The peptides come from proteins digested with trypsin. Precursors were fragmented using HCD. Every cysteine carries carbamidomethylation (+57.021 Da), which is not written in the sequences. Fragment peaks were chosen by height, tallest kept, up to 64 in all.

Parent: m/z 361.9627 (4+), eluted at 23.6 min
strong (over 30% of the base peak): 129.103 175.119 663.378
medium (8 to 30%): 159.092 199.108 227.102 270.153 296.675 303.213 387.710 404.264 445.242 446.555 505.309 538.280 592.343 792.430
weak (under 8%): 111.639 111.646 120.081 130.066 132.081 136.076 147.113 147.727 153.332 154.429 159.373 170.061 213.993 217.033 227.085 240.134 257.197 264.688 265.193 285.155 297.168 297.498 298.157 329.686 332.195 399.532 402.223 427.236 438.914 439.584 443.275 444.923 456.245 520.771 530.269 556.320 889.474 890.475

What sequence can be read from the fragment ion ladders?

Precursor m/z 361.9627, charge 4+, neutral mass 1443.822 Da.

y-ion ladder, read starting at the C-terminus, from H2O plus a proton (19.018):
y1 175.119: +156.101 = R
y2 303.213: +128.094 = K
y3 404.264: +101.051 = T
y4 505.309: +101.045 = T
y5 592.343: +87.034 = S
y6 663.378: +71.035 = A
y7 792.430: +129.052 = E
y8 889.474: +97.044 = P
How far from the last y ion to MH+? 555.35 = residues left unassigned

So far the sequence reads [555.35]PEASTTKR, with masses in place of the unread parts.

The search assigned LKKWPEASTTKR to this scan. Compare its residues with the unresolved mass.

The gap of 555.35 is LKKW, calculated 555.353.
The peptide's calculated mass is 1443.820 Da.

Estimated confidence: 99%
Annotated peaks:
663.378,y6
175.119,y1
445.242,y8(2+)
592.343,y5
404.264,y3
227.102,internal-PE
159.092,imm(W)
199.108,internal-PE-28
505.309,y4
303.213,y2
296.675,y5(2+)
387.710,y7-18(2+)
792.430,y7
538.280,y9(2+)
297.168,y8(3+)
889.474,y8
332.195,y6(2+)
443.275,internal-KKW
257.197,internal-KK